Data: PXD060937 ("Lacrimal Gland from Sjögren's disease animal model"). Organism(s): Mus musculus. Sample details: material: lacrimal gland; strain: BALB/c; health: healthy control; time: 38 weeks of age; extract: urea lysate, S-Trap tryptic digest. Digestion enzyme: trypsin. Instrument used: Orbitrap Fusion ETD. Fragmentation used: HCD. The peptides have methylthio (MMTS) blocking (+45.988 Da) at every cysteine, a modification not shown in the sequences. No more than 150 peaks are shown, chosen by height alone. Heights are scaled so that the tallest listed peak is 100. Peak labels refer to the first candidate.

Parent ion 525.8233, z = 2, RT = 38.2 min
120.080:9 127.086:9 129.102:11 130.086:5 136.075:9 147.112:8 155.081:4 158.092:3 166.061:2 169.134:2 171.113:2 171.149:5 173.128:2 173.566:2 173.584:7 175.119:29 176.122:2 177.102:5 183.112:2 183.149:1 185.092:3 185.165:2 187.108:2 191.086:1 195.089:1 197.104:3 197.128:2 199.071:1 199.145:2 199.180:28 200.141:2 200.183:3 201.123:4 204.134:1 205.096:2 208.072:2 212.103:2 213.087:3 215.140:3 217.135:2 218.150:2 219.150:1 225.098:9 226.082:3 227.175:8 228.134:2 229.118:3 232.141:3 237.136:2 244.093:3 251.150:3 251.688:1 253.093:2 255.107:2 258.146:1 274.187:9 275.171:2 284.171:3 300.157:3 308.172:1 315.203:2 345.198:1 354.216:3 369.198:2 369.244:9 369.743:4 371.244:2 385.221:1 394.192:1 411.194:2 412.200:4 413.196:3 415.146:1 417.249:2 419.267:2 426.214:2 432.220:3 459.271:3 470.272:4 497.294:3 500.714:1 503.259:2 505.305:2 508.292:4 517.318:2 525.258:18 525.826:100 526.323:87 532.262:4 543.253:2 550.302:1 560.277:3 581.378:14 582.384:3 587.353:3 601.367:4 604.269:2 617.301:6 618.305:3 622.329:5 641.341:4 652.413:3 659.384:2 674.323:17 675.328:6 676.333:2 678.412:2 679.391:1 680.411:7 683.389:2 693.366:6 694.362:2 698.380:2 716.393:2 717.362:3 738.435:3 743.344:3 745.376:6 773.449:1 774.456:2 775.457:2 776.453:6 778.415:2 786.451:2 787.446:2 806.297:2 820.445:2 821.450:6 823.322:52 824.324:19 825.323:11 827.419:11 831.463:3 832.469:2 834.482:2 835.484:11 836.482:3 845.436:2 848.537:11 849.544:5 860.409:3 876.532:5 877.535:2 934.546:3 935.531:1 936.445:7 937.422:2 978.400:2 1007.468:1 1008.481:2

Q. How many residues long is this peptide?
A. Length: 9 residues.

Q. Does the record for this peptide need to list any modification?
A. No, none.

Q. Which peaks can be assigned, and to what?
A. 175.119 y1; 274.187 y2; 371.244 y3; 581.378 y5; 369.244 y6^2+; 199.145 b2; 470.272 b4; 284.171 b5^2+; 680.411 b6; 876.532 b8; 158.092 y1-NH3; 354.216 y3-NH3; 835.484 y7-NH3; 934.546 y8-NH3; 550.302 b5-NH3; 171.149 a2; 652.413 a6; 848.537 a8; 517.318 parent-NH3^2+; 525.826 parent^2+; 176.122 y1 M+1; 369.743 y6^2+ M+1; 526.323 parent^2+ M+1; 582.384 y5 M+1; 836.482 y7-NH3 M+1; 849.544 a8 M+1; 877.535 b8 M+1

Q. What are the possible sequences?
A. VVDRPLPVR (very strong)

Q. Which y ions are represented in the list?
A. y1, y2, y3, y5 and y6.

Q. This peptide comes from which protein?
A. Fatty acid synthase (Fasn, P19096), residues 376 to 384.

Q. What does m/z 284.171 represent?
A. The ion b5^2+ accounts for m/z 284.171: the first 5 residues (VVDRP), charge 2+.

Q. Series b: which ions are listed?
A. b2, b4, b5, b6 and b8.